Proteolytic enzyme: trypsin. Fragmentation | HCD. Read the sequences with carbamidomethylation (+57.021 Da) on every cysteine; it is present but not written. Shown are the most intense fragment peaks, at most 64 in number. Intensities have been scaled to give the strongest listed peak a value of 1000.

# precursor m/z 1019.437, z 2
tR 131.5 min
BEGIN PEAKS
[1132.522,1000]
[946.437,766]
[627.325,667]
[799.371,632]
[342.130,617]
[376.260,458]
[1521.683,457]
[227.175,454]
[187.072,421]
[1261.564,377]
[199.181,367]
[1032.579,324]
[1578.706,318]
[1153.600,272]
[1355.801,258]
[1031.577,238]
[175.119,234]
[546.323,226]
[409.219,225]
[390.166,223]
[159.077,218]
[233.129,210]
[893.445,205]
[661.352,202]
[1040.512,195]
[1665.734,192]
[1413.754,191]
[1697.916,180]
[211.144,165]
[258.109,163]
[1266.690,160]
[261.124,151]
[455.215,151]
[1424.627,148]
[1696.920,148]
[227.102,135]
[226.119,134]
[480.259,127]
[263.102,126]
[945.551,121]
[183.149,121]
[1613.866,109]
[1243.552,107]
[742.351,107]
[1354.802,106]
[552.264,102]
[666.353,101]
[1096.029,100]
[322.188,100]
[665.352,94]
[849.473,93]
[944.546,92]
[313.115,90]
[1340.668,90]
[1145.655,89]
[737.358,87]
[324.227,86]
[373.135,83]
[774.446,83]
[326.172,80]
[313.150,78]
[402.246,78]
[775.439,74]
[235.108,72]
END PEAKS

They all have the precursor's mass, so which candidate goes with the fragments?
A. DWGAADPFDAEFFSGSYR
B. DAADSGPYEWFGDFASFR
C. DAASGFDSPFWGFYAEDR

B: DAADSGPYEWFGDFASFR. The number of matched b and y ions is 1 for A, 17 for B and 3 for C.

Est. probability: 0.99
Ion assignments: a2 159.077, y1 175.119, b2 187.072, internal PY-CO 233.129, internal SF 235.108, b3 258.109, internal PY 261.124, internal DF 263.102, y2 322.188, b4 373.135, internal PYE 390.166, y3 409.219, y4 480.259, y5 627.325, y6 742.351, y7 799.371, y8 946.437, y9 1132.522, y10-H2O 1243.552, y10 1261.564, y11 1424.627, y12 1521.683, y13 1578.706, y14 1665.734